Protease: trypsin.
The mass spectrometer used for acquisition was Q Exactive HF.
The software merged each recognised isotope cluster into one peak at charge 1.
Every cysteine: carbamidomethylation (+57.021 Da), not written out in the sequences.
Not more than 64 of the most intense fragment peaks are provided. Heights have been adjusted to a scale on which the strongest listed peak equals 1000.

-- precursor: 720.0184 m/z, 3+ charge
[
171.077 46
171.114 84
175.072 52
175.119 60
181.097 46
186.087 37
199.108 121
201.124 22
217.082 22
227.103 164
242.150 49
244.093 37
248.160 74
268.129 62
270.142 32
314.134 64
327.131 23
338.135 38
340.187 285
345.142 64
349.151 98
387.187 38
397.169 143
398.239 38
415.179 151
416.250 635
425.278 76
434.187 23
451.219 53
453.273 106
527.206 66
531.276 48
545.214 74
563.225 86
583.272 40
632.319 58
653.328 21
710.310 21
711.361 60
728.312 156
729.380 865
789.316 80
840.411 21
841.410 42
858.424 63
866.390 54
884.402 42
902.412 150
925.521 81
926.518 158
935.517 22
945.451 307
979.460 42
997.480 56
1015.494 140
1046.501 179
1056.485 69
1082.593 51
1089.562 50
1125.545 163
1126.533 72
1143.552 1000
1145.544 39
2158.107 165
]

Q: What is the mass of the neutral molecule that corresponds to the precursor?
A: By the relation M = (m/z − 1.00728) × 3, M is 2157.033 Da.

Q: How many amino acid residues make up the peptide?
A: A total of 21 residues.

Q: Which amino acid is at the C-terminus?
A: Lysine, i.e. K.

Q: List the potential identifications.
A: SSSTAEPELLPTSEPTDPATK
P(correct): 0.99

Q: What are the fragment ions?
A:
171.114,internal-PT-CO
175.072,b2
181.097,internal-PT-H2O
199.108,internal-PT
217.082,internal-SE
227.103,internal-EP
244.093,b3-H2O
248.160,y2
270.142,internal-PAT
314.134,internal-SEP
340.187,internal-PEL
345.142,b4-H2O
398.239,y4-H2O
415.179,internal-PTSE
416.250,y4
425.278,internal-LLPT
434.187,b5
453.273,internal-PELL
531.276,y5
545.214,b6-H2O
563.225,b6
583.272,internal-PTDPAT
632.319,y6
711.361,y7-H2O
729.380,y7
789.316,b8
840.411,y8-H2O
858.424,y8
884.402,b9-H2O
902.412,b9
945.451,y9
997.480,b10-H2O
1015.494,b10
1046.501,y10
1125.545,y11-H2O
1126.533,y11-NH3
1143.552,y11

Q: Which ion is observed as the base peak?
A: The m/z 1143.552 peak is y11, meaning the last 11 residues (PTSEPTDPATK), charge 1+.

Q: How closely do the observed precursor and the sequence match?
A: Theory gives m/z 720.0181; the error is then +0.4 ppm.